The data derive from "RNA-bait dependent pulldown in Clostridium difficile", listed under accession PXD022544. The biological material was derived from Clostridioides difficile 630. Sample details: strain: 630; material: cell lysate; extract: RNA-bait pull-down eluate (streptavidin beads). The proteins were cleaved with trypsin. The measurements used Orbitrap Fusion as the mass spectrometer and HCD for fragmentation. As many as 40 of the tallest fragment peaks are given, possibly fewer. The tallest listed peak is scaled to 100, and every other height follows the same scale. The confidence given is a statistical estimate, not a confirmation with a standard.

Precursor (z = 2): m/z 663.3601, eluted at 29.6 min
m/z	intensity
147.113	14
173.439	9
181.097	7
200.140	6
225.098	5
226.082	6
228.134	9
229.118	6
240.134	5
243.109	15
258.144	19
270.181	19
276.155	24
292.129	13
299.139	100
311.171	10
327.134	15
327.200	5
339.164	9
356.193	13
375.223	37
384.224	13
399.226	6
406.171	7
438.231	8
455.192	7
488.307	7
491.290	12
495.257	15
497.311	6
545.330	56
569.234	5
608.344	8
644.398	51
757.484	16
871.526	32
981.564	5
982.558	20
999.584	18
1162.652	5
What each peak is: {"147.113": "y1", "276.155": "y2", "375.223": "y3", "488.307": "y4", "545.330": "y5", "644.398": "y6", "757.484": "y7", "871.526": "y8", "999.584": "y9", "1162.652": "y10", "327.134": "b2", "455.192": "b3", "569.234": "b4", "258.144": "y2-18", "981.564": "y9-18", "982.558": "y9-17", "491.290": "y9-18^2+", "299.139": "a2", "200.140": "NI-28 internal", "228.134": "NI internal", "229.118": "VE internal", "243.109": "QN internal", "270.181": "IVG internal", "292.129": "YQ internal", "327.200": "NIV internal", "356.193": "QNI internal", "384.224": "NIVG internal", "399.226": "GIVE internal", "406.171": "YQN internal"}
ID: YYQNIVGIVEK (99%)
Formula: C62H96N14O18 | Backbone bonds with an ion: 10 of 10 | Protein's organism: Clostridioides difficile | Neutral mass: 1324.706 Da | Order taken from the database: none